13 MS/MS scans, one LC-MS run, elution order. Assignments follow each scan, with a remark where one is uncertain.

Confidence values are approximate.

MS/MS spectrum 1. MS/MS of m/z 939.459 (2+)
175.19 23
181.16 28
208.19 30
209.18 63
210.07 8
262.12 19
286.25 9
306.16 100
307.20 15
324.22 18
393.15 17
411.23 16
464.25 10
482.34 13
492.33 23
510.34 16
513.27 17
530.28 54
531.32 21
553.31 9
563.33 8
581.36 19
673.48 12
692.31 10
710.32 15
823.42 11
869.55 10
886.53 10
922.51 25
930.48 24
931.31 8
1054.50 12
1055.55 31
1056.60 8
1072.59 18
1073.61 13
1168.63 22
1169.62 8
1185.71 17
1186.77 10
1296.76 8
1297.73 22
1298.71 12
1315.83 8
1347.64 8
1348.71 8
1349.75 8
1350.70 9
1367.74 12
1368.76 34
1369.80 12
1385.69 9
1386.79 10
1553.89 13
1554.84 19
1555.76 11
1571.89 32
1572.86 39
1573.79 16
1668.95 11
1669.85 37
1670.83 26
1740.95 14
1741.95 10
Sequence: HADSVAELGEQ[Ammonia-loss]IDNLQR
Estimated confidence: 45%
Could also be: HADSVAELGEQIDNLQ[Ammonia-loss]R - 10%; HADSVAELGEQIDN[Ammonia-loss]LQR - 5%
These differ only in where the modification sits.
Interpreted peaks, taking the likeliest candidate: y1 175.19 | y4 530.28 | y7 869.55 | y9 1055.55 | y10 1168.63 | y11 1297.73 | y12 1368.76 | y14 1554.84 | y15 1669.85 | y16 1740.95 | b2 209.18 | b3 324.22 | b4 411.23 | b5 510.34 | b6 581.36 | b7 710.32 | b8 823.42 | b13 1348.71 | y2-NH3 286.25 | y4-NH3 513.27 | y12-H2O 1350.70 | b3-H2O 306.16 | b4-H2O 393.15 | b5-H2O 492.33 | b6-H2O 563.33 | b7-H2O 692.31 | a2 181.16 | a5 482.34 | a6 553.31 | parent-H2O^2 930.48 | y4 iso1 531.32 | y9 iso1 1056.60 | y10 iso1 1169.62 | y11 iso1 1298.71 | b13 iso1 1349.75 | y12 iso1 1369.80 | y14 iso1 1555.76 | y15 iso1 1670.83 | y16 iso1 1741.95

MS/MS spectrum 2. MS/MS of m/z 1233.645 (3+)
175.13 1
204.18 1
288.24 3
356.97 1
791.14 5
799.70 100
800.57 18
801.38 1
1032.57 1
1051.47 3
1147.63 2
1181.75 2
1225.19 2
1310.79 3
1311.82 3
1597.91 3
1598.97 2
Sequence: no peptide assigned

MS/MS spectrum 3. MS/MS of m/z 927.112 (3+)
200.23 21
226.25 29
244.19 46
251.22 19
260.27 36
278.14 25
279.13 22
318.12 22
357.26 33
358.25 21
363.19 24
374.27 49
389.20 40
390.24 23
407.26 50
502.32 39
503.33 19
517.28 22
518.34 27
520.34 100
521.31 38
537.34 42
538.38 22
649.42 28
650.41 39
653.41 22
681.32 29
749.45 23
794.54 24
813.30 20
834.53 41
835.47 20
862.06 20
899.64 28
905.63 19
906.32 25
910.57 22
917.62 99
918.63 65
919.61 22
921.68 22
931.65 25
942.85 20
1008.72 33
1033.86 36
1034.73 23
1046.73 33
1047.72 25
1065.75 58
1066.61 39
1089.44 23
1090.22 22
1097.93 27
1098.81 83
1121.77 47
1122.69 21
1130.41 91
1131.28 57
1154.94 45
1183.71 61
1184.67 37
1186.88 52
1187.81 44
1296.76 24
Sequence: unassigned

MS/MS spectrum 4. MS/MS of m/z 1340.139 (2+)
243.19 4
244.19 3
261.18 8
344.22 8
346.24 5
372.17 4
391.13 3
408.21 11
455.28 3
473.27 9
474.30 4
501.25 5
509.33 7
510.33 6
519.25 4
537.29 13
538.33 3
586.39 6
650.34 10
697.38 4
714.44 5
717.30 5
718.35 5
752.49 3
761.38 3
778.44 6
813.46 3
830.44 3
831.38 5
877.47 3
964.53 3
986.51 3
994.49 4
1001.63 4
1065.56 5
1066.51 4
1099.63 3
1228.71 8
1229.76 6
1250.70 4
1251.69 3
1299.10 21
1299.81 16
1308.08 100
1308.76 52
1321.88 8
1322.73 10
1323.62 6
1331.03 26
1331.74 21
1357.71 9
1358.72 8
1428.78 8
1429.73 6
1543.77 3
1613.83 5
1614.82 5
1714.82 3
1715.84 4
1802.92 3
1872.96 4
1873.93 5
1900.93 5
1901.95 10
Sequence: ELEEISERLEEAGGATSVQIEM[Oxidation]NK as its M+1 isotope
Estimated confidence: 30%
Interpreted peaks: y2 261.18 | y3 408.21 | y4 537.29 | y5 650.34 | y6 778.44 | y7 877.47 | y8 964.53 | y9 1065.56 | y12 1250.70 | b3 372.17 | b4 501.25 | b7 830.44 | b8 986.51 | b9 1099.63 | b10 1228.71 | b11 1357.71 | b12 1428.78 | b15 1613.83 | b16 1714.82 | b18 1900.93 | y3-NH3 391.13 | y4-H2O 519.25 | y6-NH3 761.38 | a3 344.22 | a4 473.27 | a5 586.39 | a18 1872.96 | parent-H2O^2 1331.03 | y4 iso1 538.33 | y9 iso1 1066.51 | b10 iso1 1229.76 | y12 iso1 1251.69 | b11 iso1 1358.72 | b12 iso1 1429.73 | b15 iso1 1614.82 | b16 iso1 1715.84

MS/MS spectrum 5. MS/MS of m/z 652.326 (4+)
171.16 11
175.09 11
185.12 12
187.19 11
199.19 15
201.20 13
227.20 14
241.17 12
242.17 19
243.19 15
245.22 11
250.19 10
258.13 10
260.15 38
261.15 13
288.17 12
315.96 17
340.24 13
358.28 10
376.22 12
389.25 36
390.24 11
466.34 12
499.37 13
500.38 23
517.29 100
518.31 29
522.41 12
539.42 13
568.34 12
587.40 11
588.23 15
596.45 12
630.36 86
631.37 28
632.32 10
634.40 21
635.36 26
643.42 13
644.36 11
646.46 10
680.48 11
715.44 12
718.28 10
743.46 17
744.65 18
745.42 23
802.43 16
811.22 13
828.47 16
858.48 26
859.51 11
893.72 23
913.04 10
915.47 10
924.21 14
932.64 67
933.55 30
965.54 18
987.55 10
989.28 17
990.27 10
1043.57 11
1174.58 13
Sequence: KKLETDISQMQGEMEDILQEAR[Methyl]
Estimated confidence: 70%
Could also be: KKLETDISQMQGEMEDILQE[Methyl]AR - 10%
These differ only in where the modification sits.
Interpreted peaks, taking the likeliest candidate: y2 260.15 | y3 389.25 | y4 517.29 | y5 630.36 | y6 743.46 | y7 858.48 | y8 987.55 | b4 499.37 | b4^2 250.19 | b6 715.44 | b6^2 358.28 | b7 828.47 | b8 915.47 | b9 1043.57 | b9^2 522.41 | b10 1174.58 | b12^2 680.48 | b16^2 932.64 | b17^2 989.28 | y1-H2O 171.16 | y2-H2O 242.17 | y3 iso1 390.24 | y4 iso1 518.31 | y5 iso1 631.37 | y7 iso1 859.51

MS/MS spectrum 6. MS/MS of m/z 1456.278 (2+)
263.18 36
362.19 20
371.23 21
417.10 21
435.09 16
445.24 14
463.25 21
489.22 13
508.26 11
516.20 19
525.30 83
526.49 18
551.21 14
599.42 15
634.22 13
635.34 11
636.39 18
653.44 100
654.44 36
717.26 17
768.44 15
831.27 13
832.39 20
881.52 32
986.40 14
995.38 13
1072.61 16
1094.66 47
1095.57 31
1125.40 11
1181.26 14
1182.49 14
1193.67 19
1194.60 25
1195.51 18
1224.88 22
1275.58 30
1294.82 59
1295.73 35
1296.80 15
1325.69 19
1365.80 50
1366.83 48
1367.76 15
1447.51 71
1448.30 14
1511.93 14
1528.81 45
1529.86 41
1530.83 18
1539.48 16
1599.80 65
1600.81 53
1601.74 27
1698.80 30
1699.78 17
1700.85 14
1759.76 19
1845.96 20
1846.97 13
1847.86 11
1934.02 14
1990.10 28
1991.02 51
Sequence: YVVTATNTAGSFVAYATVNVLDKPGPVR as its M+1 isotope
Estimated confidence: 98%
Matched intensity: 66% | Bond coverage: 18 of 27 | Protein match: Titin (TTN, Q8WZ42) | Species: Homo sapiens
Interpreted peaks: y3 371.23 | y5 525.30 | y6 653.44 | y7 768.44 | y8 881.52 | y10 1094.66 | y11 1193.67 | y12 1294.82 | y13 1365.80 | y14 1528.81 | y15 1599.80 | y16 1698.80 | y17 1845.96 | y19 1990.10 | y24^2 1224.88 | b2 263.18 | b3 362.19 | b4 463.25 | b6 635.34 | y5-NH3 508.26 | y6-NH3 636.39 | y21-H2O^2 1072.61 | b4-H2O 445.24 | b5-H2O 516.20 | b8-H2O 832.39 | b12-H2O 1194.60 | y5 iso1 526.49 | y6 iso1 654.44 | y10 iso1 1095.57 | y12 iso1 1295.73 | y13 iso1 1366.83 | y14 iso1 1529.86 | y15 iso1 1600.81 | y17 iso1 1846.97

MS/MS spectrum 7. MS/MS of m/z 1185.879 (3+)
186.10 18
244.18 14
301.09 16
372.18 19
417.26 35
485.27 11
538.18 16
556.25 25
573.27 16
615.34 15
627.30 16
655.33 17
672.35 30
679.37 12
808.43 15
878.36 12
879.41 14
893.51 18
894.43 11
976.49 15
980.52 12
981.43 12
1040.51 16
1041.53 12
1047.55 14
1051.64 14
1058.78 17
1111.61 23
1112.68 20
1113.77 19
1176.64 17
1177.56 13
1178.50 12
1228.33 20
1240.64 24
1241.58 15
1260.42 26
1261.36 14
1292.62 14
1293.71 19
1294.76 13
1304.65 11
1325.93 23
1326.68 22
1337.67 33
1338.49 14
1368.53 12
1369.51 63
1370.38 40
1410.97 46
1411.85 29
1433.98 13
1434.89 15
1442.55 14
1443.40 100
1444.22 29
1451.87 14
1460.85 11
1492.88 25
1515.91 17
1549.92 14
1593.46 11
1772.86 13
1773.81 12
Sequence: AGGAN[Deamidated]SNVFSMFEQTQIQEFKEAFTIM[Oxidation]DQNR
Estimated confidence: 60%
Could also be: AGGANSN[Deamidated]VFSMFEQTQIQEFKEAFTIM[Oxidation]DQNR - 30%
These differ only in where the modification sits.
Protein match: Myosin regulatory light chain 2, ventricular/cardiac muscle isoform (MYL2, P10916) | Species: Homo sapiens
Interpreted peaks, taking the likeliest candidate: y3 417.26 | y5 679.37 | y7 893.51 | y8 1040.51 | y9 1111.61 | y10 1240.64 | y12 1515.91 | y14 1772.86 | y20^2 1260.42 | y21^2 1325.93 | y22^2 1369.51 | b3 186.10 | b5 372.18 | b7 573.27 | b8 672.35 | b8-NH3 655.33 | b7-NH3 or y9^2 556.25 | y7 iso1 894.43 | y8 iso1 1041.53 | y10 iso1 1241.58 | y14 iso1 1773.81

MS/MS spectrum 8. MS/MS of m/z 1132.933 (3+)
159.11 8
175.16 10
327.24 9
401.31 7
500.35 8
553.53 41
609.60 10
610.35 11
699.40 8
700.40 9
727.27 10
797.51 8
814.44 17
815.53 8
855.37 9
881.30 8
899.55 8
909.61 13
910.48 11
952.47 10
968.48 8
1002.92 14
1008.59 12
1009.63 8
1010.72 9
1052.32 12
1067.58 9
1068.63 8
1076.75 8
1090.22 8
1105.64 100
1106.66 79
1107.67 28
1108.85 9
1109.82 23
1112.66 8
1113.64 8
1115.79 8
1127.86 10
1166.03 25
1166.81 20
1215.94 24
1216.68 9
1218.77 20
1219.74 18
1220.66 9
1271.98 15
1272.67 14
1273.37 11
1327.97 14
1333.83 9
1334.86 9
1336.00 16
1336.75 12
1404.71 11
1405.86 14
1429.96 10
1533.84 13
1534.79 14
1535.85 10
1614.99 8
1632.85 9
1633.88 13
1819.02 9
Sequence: GLSD[Dehydrated]GEWQLVLNVWGKVEADIPGHGQEVLIR
Estimated confidence: 50%
Could also be: GLS[Dehydrated]DGEWQLVLNVWGKVEADIPGHGQEVLIR - 20%; GLSDGE[Dehydrated]WQLVLNVWGKVEADIPGHGQEVLIR - 15%
These differ only in where the modification sits.
Protein match: Myoglobin (MB, P02144) | Species: Homo sapiens
Interpreted peaks, taking the likeliest candidate: y1 175.16 | y3 401.31 | y4 500.35 | y7 814.44 | y9 1008.59 | y10 1105.64 | y10^2 553.53 | y11 1218.77 | y12 1333.83 | y13 1404.71 | y14 1533.84 | y15 1632.85 | y16^2 881.30 | y17^2 909.61 | y18^2 1002.92 | y19^2 1052.32 | y21^2 1166.03 | y23^2 1271.98 | y24^2 1336.00 | b7 727.27 | b8 855.37 | b9 968.48 | b10 1067.58 | b20^2 1090.22 | y7-NH3 797.51 | y15-H2O 1614.99 | a4 327.24 | a7 699.40 | imm(W) 159.11 | y7 iso1 815.53 | y9 iso1 1009.63 | b10 iso1 1068.63 | y10 iso1 1106.66 | y11 iso1 1219.74 | y14 iso1 1534.79

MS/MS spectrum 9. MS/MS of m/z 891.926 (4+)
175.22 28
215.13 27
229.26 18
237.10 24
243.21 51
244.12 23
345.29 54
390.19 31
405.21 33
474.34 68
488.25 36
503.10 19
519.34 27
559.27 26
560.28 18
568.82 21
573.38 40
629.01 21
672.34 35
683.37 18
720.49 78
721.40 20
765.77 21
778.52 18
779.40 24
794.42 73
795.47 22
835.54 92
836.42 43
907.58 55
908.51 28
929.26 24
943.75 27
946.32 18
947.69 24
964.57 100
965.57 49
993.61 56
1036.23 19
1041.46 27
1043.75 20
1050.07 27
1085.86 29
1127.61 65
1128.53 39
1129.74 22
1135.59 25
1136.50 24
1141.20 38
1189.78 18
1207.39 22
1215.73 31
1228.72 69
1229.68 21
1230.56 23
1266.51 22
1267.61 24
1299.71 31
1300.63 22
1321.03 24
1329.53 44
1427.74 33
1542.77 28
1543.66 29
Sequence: IEFEQFLPMMQAISNNKDQATYEDFVEGLR as its M+1 isotope
Estimated confidence: 65%
Could also be: IEFEQFLPMMQ[Deamidated]AISNNKDQATYEDFVEGLR - 5%; IEFEQFLPMMQAISNNKDQ[Deamidated]ATYEDFVEGLR - 5%
Interpreted peaks, taking the likeliest candidate: y1 175.22 | y3 345.29 | y4 474.34 | y5 573.38 | y6 720.49 | y7 835.54 | y8 964.57 | y9 1127.61 | y10 1228.72 | y11 1299.71 | y12 1427.74 | y13 1542.77 | y17^2 993.61 | y18^2 1050.07 | y19^2 1085.86 | y23^2 1329.53 | b2 243.21 | b3 390.19 | b4 519.34 | b6 794.42 | b7 907.58 | b9 1135.59 | b10 1266.51 | b16^2 947.69 | a2 215.13 | y6 iso1 721.40 | b6 iso1 795.47 | y7 iso1 836.42 | b7 iso1 908.51 | y8 iso1 965.57 | y9 iso1 1128.53 | y10 iso1 1229.68 | y13 iso1 1543.66

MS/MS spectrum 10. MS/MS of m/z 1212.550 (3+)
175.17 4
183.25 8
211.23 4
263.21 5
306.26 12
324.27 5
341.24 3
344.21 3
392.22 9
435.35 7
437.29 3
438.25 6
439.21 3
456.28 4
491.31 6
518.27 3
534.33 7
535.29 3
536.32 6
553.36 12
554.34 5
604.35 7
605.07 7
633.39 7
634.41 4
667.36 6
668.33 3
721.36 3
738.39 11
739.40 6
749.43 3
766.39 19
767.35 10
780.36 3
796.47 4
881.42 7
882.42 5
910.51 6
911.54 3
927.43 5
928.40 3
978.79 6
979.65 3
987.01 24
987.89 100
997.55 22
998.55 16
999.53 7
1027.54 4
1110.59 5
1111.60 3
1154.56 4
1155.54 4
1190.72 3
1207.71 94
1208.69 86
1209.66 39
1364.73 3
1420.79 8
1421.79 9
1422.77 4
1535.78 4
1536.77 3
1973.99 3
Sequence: FDEVSSDFVTFSWDPPENDGGVPISNYVVEMR as its M+1 isotope
Estimated confidence: 55%
Could also be: FDEVSSDFVTFSWDPPENDGGVPISN[Deamidated]YVVEMR - 20%; FDEVSSDFVTFSWDPPEN[Deamidated]DGGVPISNYVVEMR - 5%
Interpreted peaks, taking the likeliest candidate: y1 175.17 | y2 306.26 | y3 435.35 | y4 534.33 | y5 633.39 | y6 796.47 | y7 910.51 | y8 997.55 | y9 1110.59 | y10 1207.71 | y10^2 604.35 | y13 1420.79 | y14 1535.78 | y18^2 987.01 | b2 263.21 | b3 392.22 | b4 491.31 | b7 780.36 | b8 927.43 | y10-NH3 1190.72 | y4 iso1 535.29 | y7 iso1 911.54 | b8 iso1 928.40 | y9 iso1 1111.60 | y10 iso1 1208.69 | y14 iso1 1536.77

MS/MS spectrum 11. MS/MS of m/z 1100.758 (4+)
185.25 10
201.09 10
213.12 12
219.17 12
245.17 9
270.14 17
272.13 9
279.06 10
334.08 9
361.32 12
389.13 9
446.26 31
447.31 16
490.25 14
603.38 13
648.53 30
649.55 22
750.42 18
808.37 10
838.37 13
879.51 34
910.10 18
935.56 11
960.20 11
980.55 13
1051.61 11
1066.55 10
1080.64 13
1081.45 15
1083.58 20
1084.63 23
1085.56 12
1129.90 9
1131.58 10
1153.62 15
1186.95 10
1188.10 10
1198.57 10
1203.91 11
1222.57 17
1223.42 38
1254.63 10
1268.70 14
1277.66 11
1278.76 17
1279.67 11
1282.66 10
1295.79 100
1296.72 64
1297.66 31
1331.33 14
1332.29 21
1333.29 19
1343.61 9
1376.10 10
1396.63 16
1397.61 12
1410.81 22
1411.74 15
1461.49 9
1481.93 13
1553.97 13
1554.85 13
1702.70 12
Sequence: LKPES[Dehydrated]MYETWEDDMDGIHIVAFAEEADPDGFEFLETLK
Estimated confidence: 5%
Could also be: LKPESMYETWEDD[Dehydrated]MDGIHIVAFAEEADPDGFEFLETLK - 5%; LKPESMYETWED[Dehydrated]DMDGIHIVAFAEEADPDGFEFLETLK - 5%; LKPE[Dehydrated]SMYETWEDDMDGIHIVAFAEEADPDGFEFLETLK - 5%
These differ only in where the modification sits.
Interpreted peaks, taking the likeliest candidate: y3 361.32 | y4 490.25 | y5 603.38 | y6 750.42 | y7 879.51 | y9 1083.58 | y10 1198.57 | y11^2 648.53 | y12 1410.81 | y24^2 1332.29 | b18^2 1080.64 | b20^2 1186.95 | b23^2 1331.33 | y9-NH3 1066.55 | y11-H2O 1277.66 | b22^2 or y11 1295.79 | y12 iso1 1411.74

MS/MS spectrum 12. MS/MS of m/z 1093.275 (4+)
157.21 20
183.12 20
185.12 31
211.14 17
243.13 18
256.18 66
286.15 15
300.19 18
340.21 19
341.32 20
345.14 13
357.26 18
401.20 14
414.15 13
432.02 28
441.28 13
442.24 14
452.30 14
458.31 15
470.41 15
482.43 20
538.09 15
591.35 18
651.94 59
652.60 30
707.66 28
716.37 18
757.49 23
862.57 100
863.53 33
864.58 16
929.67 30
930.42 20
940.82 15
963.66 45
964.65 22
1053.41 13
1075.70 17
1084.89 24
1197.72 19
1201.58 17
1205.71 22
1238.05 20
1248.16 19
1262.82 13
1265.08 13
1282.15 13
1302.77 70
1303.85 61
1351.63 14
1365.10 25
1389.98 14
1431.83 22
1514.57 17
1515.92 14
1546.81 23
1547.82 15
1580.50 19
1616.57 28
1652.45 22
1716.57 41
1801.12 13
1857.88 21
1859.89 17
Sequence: ALALTGNQGIEAAMDWLMEHEDDPDVDEPLETPLGHILGR as its M+1 isotope
Estimated confidence: 55%
Could also be: ALALTGN[Deamidated]QGIEAAMDWLMEHEDDPDVDEPLETPLGHILGR - 20%; ALALTGNQ[Deamidated]GIEAAMDWLMEHEDDPDVDEPLETPLGHILGR - 10%
Protein match: UBX domain-containing protein 1 (UBXN1, Q04323) | Species: Homo sapiens
Interpreted peaks, taking the likeliest candidate: y3 345.14 | y4 458.31 | y8 862.57 | y8^2 432.02 | y9 963.66 | y9^2 482.43 | y11 1205.71 | y12 1302.77 | y12^2 651.94 | y13 1431.83 | y13^2 716.37 | y14 1546.81 | y17 1857.88 | y17^2 929.67 | y26^2 1514.57 | y27^2 1580.50 | y32^2 1801.12 | b2 185.12 | b3 256.18 | b5 470.41 | y4-NH3 441.28 | y10-NH3 1075.70 | b5-H2O 452.30 | a2 or y1-H2O 157.21 | y8 iso1 863.53 | y9 iso1 964.65 | y12 iso1 1303.85 | y14 iso1 1547.82

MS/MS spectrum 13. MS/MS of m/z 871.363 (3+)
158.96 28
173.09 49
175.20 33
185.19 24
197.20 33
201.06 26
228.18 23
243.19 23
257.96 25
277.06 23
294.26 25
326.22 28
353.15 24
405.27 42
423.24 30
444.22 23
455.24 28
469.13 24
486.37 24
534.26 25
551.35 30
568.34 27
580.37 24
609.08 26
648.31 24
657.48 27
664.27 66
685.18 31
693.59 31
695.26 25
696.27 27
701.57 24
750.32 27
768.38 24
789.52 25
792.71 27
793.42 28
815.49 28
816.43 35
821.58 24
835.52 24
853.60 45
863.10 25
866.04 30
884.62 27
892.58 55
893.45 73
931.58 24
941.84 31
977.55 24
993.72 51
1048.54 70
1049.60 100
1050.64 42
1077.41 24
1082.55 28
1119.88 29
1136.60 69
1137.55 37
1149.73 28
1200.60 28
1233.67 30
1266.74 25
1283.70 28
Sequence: no confident match

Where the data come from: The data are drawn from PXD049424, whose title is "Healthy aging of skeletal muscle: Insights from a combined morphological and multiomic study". Organism(s): Homo sapiens. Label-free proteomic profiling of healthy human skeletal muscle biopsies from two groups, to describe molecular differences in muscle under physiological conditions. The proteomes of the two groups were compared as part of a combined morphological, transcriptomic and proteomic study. Peptides were generated by digestion with trypsin. Spectra from Orbitrap Fusion Lumos, fragmentation method HCD. Expect fragment mass errors of up to 0.5 m/z.